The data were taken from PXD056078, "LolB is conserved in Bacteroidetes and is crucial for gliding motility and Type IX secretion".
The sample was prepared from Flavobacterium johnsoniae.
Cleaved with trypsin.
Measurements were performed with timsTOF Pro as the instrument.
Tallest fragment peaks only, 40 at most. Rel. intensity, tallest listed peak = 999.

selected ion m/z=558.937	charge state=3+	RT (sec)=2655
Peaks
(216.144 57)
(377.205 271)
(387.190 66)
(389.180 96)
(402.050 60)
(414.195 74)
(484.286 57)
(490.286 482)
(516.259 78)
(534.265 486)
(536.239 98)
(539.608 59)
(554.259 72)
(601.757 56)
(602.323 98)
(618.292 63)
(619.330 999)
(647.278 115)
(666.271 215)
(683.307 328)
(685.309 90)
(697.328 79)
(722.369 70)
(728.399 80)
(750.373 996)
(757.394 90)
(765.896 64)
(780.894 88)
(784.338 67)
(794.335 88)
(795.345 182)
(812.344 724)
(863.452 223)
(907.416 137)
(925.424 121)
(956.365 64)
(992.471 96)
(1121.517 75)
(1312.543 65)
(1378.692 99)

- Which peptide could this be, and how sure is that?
  DYKFEELMEITEK - 0.99

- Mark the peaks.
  {"y3": 377.205, "b3-H2O": 389.180, "y4": 490.286, "b4": 554.259, "y5": 619.330, "b5-NH3": 666.271, "b5": 683.307, "y6": 750.373, "b6-H2O": 794.335, "b6": 812.344, "y7": 863.452, "b7-H2O": 907.416, "b7": 925.424, "y11-H2O": 1378.692}

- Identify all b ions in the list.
  b4, b5, b6 and b7.